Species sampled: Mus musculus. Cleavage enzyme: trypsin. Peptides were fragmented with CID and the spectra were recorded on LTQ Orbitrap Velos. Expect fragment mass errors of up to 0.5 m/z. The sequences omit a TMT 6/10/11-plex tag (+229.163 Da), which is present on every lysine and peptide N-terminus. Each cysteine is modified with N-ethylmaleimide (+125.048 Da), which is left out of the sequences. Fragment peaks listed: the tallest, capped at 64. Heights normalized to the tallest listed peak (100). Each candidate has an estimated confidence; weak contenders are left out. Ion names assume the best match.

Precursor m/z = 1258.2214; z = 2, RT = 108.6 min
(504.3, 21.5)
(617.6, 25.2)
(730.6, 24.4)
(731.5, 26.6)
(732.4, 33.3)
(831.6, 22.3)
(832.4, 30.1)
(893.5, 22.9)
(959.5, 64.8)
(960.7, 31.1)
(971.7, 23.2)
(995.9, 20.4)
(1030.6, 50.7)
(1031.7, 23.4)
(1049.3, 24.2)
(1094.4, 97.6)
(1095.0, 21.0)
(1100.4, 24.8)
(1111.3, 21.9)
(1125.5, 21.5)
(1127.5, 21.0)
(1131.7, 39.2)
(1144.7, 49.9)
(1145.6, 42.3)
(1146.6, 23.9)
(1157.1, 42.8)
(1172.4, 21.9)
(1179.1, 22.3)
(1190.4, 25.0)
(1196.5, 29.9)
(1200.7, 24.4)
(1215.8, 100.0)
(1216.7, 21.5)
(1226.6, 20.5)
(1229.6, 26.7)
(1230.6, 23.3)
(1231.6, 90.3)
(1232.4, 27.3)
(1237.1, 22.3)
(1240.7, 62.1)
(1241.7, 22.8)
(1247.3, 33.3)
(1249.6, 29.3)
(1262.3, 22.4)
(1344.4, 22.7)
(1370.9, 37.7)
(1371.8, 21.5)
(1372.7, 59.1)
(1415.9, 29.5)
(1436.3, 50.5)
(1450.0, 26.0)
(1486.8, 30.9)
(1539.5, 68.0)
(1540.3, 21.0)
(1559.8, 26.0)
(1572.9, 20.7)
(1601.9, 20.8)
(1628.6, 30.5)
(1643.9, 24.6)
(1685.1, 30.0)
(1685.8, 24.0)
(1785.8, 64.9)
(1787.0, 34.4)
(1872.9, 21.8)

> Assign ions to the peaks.
504.3  y2
617.6  y3
730.6  y4
731.5  b5
831.6  y5
959.5  y6
1030.6  y7
1031.7  y7 iso1
1094.4  y18++
1127.5  b9-H2O
1144.7  y8
1240.7  b10-H2O or y9-NH3
1370.9  y10
1785.8  b15
1787.0  b15 iso1

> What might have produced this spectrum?
VPSMSPESTLLNAQTLIQK [99%]

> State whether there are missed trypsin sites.
Missed cleavages: none.

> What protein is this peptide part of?
Nesprin-2 (Syne2, Q6ZWQ0), residues 3063 to 3081.

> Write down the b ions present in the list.
b5 and b15.